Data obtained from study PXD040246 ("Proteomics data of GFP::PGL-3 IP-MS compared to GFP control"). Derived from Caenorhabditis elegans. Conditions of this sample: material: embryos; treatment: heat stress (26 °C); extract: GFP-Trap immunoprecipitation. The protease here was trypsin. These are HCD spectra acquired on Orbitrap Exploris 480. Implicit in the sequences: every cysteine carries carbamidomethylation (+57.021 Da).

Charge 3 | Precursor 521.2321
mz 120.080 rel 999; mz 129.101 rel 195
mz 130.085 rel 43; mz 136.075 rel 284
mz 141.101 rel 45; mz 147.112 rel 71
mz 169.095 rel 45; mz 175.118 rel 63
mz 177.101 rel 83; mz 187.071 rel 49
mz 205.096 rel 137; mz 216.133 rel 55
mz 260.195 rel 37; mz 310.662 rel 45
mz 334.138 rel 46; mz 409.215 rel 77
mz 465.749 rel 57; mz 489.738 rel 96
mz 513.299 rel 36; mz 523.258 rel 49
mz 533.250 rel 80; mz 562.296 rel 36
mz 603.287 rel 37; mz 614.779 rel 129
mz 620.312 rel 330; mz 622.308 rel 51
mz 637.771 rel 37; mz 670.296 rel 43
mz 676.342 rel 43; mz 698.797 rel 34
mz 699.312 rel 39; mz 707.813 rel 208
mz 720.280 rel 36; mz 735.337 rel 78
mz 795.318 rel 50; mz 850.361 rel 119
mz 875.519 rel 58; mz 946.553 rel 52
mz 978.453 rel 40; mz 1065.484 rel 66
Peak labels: [(175.118, "y1"), (409.215, "y3"), (523.258, "y4"), (620.312, "y5"), (310.662, "y5++"), (735.337, "y6"), (850.361, "y7"), (978.453, "y8"), (489.738, "y8++"), (1065.484, "y9"), (533.250, "y9++"), (614.779, "y10++"), (707.813, "y12++"), (205.096, "b2"), (334.138, "b3"), (603.287, "y5-NH3"), (670.296, "y11-H2O++"), (698.797, "y12-H2O++"), (177.101, "a2"), (187.071, "int. GE"), (216.133, "int. SK"), (120.080, "imm(F)"), (136.075, "imm(Y)")]
Candidate: FGEYSKDDPNSFR - probable
Theoretical neutral mass: 1560.6845 Da | Precursor mass error: -6.4 ppm | Share of listed intensity explained: 77% | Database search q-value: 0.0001 | Protein match: Protein transport protein SEC23 (sec-23, Q9U2Z1) | Position in protein: 615-627 | Observed mass: 1560.674 Da | Residues the ladder does not order: S11-F12